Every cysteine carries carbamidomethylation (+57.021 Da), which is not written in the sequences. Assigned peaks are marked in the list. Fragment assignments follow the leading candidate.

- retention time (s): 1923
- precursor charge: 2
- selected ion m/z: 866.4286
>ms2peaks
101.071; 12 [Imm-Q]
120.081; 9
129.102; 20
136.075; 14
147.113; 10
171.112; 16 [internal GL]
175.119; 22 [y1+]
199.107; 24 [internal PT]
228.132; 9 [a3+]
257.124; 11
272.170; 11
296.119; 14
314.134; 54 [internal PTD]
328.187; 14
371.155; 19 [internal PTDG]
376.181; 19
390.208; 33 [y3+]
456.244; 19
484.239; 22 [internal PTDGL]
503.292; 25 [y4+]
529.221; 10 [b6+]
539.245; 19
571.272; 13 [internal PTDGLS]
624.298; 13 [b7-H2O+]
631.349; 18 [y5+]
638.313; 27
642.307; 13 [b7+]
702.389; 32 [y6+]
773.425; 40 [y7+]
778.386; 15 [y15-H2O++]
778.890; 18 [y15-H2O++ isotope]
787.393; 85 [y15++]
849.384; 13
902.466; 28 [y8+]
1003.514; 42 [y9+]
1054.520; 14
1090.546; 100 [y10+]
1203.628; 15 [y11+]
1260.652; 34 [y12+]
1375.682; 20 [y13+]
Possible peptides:
1. ASPTDGLSTEAAQLSQR | 99%
Molecular formula: C70H118N22O29
Monoisotopic mass: 1730.8435 Da
Error: -0.5 ppm
Matched intensity: 77%
Bond coverage: 13 of 16
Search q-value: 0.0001

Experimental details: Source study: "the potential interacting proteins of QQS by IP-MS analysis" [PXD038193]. The sample derives from Arabidopsis thaliana. The sample: material: anthers; time: flower stage 12-15; genotype: QQS overexpression (35S:QQS-Flag); extract: anti-FLAG immunoprecipitation. The sample was digested using trypsin. Instrument: LTQ (fragmentation by HCD).